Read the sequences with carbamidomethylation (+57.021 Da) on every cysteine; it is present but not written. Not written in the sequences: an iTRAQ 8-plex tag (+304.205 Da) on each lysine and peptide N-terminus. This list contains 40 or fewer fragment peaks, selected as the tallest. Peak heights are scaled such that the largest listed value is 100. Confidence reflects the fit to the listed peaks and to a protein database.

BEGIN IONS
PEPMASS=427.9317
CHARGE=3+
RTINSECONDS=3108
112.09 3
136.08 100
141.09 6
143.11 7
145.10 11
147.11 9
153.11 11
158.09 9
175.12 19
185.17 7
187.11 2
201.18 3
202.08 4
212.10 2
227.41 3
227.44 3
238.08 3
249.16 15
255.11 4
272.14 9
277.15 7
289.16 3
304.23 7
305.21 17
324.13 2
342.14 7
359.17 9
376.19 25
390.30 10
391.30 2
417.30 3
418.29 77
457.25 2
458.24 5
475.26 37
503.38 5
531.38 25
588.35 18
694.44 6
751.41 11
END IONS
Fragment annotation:
ion	m/z
y1	175.12
y2	289.16
y3	376.19
y4	475.26
y5	588.35
y6	751.41
b1	418.29
b2	531.38
b3	694.44
y1-NH3	158.09
y2-NH3	272.14
y3-NH3	359.17
y4-H2O	457.25
y4-NH3	458.24
a1	390.30
a2	503.38
internal VS	187.11
internal SN	202.08
internal IY-CO	249.16
internal IY	277.15
immonium R-NH3	112.09
immonium Y	136.08
intact tag	305.21
Sequence: LIYLVSNR (99%)
PTMs: only the fixed ones | Formula: C52[13C]7H100N15[15N]O15 | Theoretical neutral mass: 1280.7759 Da | Precursor mass error: -2.1 ppm | Explained intensity: 82% | Measured neutral mass: 1280.773 Da | Stretches of unproven order: none

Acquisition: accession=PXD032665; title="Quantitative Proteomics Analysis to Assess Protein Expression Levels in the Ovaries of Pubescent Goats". In terms of species, the sample is from Capra hircus. Sample conditions: strain: Anhui white goat; material: ovary; itraq mix: prepubertal and pubertal ovaries. The protease used was trypsin. Tandem mass spectra were obtained on Q Exactive HF.